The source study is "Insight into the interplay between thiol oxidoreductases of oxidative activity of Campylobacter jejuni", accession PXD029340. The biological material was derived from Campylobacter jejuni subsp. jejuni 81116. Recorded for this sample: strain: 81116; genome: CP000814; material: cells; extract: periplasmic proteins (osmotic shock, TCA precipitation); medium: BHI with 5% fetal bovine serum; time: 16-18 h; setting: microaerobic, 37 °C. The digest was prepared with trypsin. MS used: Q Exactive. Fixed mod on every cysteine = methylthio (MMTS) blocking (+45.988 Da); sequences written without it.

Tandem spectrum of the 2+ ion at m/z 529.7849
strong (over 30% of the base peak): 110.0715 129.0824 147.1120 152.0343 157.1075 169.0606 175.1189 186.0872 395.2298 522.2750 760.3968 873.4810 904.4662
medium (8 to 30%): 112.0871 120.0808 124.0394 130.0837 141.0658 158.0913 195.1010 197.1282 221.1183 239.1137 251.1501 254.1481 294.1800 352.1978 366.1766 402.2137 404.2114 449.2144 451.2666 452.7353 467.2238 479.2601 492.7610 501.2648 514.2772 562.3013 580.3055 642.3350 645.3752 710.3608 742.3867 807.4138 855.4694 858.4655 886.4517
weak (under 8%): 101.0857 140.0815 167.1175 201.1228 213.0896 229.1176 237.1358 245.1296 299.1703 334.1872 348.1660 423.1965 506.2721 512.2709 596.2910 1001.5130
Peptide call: GQLDLHTFK (confidence 99%)
Precursor error: -0.4 ppm | Backbone bonds with an ion: 7 of 8 | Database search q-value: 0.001 | Precursor neutral mass: 1057.555 Da | Order not shown by the fragments: L5-H6
Ion assignments:
m/z 186.09: b2+
m/z 110.07: immonium H
m/z 169.06: b2-NH3+
m/z 873.48: y7+
m/z 760.40: y6+
m/z 147.11: y1+
m/z 395.23: y3+
m/z 645.38: y5+
m/z 130.08: y1-NH3+
m/z 239.11: int(HT)
m/z 366.18: int(DLH)
m/z 492.76: y8-NH3++
m/z 120.08: immonium F
m/z 251.15: int(LH)
m/z 514.28: y4-H2O+
m/z 158.09: a2+
m/z 294.18: y2+
m/z 467.22: int(DLHT)
m/z 479.26: int(LDLH)
m/z 855.47: y7-H2O+
m/z 352.20: int(LHT)
m/z 742.39: y6-H2O+
m/z 501.26: y8++
m/z 201.12: int(LD-CO)
m/z 229.12: int(LD)
m/z 334.19: int(LHT-H2O)
m/z 299.17: b3+